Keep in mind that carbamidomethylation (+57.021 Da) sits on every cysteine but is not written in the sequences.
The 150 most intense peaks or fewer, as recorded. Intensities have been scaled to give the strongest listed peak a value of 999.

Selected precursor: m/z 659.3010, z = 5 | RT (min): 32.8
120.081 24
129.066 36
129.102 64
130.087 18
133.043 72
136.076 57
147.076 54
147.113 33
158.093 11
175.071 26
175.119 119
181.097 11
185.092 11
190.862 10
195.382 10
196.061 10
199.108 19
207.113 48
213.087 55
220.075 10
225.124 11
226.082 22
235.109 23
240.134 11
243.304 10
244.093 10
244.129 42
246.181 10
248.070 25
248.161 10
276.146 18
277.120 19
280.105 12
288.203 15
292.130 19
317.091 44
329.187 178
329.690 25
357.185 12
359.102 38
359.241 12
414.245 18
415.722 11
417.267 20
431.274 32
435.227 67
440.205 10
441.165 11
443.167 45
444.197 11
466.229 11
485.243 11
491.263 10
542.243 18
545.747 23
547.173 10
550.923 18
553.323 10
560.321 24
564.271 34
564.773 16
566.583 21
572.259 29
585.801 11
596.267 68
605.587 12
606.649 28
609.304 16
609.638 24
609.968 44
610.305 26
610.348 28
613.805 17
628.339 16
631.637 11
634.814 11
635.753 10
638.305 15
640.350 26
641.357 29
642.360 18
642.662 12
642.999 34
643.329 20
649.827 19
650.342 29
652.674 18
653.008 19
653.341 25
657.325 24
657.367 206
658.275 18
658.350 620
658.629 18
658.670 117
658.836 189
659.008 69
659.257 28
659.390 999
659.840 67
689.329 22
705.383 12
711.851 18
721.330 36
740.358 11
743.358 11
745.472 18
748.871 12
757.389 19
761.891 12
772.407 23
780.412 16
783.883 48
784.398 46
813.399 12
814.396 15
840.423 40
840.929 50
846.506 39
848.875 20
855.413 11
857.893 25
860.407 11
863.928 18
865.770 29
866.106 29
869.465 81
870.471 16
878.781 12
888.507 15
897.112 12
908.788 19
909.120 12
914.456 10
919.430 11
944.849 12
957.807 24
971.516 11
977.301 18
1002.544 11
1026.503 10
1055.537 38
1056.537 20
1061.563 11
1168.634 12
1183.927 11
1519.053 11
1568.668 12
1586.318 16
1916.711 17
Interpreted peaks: y5 (657.367), y5^2+ (329.187), y1 (175.119), y7 (869.465), imm. C(cam) (133.043), y7^2+ (435.227), a2 (147.076), b3-H2O (317.091), y9 (1055.537), y3 (431.274), y22^3+ isotope (866.106), y22^3+ (865.770), y5-NH3 (640.350), b2 (175.071), y5^2+ isotope (329.690), imm. F (120.081), y4 (560.321), y24^3+ (957.807), y6 (772.407), y9 isotope (1056.537), y23^3+ (908.788), y3-NH3 (414.245), y7 isotope (870.471), y23^3+ isotope (909.120), y14^2+ (813.399), y13-H2O^2+ (740.358), y1-NH3 (158.093)
Match: SSCSFETCPRPTEKQEAELGEPDPEQKR
Chance of being right: 90%
Modifications: only the fixed ones; Formula: C135H214N40O52S2; Monoisotopic mass: 3291.4772 Da; Backbone bonds with an ion: 12 of 27; Observed mass: 3291.469 Da

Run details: The sample originates from Homo sapiens. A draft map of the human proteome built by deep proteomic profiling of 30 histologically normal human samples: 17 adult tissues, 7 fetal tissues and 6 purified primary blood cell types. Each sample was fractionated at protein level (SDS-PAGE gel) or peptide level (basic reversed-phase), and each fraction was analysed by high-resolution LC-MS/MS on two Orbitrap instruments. Experimental condition: clinical group: histologically normal; time: fetal; material: gut; extract: basic reversed-phase peptide fractionation; method: basic reversed-phase fractionation, LTQ Orbitrap Elite; fraction: 24. The sample was digested using trypsin. The fragments were produced by HCD.